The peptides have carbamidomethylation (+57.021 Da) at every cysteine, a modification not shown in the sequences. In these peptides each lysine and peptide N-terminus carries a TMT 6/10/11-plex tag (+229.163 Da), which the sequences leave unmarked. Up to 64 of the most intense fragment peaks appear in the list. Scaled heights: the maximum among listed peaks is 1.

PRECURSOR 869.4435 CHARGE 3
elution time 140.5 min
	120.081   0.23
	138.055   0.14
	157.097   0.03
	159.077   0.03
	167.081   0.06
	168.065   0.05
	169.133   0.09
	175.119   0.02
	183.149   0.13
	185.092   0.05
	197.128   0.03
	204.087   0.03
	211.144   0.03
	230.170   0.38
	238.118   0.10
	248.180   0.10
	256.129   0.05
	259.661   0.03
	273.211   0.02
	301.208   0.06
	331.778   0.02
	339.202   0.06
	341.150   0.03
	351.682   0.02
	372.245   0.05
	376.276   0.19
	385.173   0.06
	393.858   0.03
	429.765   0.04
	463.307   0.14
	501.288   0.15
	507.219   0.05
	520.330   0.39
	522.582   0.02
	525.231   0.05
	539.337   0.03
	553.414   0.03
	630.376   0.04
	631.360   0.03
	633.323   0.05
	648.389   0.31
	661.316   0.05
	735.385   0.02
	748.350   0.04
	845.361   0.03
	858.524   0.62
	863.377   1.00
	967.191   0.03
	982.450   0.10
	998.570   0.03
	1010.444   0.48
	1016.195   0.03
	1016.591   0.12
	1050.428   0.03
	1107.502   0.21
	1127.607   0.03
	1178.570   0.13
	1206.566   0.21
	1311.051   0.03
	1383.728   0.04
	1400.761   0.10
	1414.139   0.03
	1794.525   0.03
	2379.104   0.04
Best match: AAECSDFPVPSAEGTPIQGSK, 99%
Intensity explained: 86% | Backbone bonds with an ion: 15 of 20 | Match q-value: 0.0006 | Protein match: Isoform 2 of Dystonin (DST, Q03001-8) | Taxon: Homo sapiens | Precursor neutral mass: 2605.309 Da | Residues whose order the peaks leave open: P10-E13, G14-T15, P16-I17
Annotation: y1 (376.276), y2 (463.307), y3 (520.330), y4 (648.389), y6 (858.524), y6 2+ (429.765), y8 (1016.591), y12 (1400.761), b1 (301.208), b2 (372.245), b3 (501.288), b4 (661.316), b5 (748.350), b6 (863.377), b7 (1010.444), b8 (1107.502), b9 (1206.566), y4-H2O (630.376), y4-NH3 (631.360), y12-NH3 (1383.728), b6-H2O (845.361), a1 (273.211), a4 (633.323), a7 (982.450), a9 (1178.570), internal PS-CO (157.097), internal SA (159.077), internal PS-H2O (167.081), internal PV-CO (169.133), internal PI-CO (183.149), internal PS (185.092), internal PV (197.128), internal PI (211.144), internal PSA-H2O (238.118), internal PSA (256.129), internal PIQ (339.202), internal PSAE (385.173), Imm-F (120.081), cleaved tag (230.170)

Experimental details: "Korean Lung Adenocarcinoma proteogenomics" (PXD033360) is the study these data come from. Sampled organism(s): Homo sapiens. Protease used: trypsin. Precursors were fragmented using HCD; instrument: Q Exactive.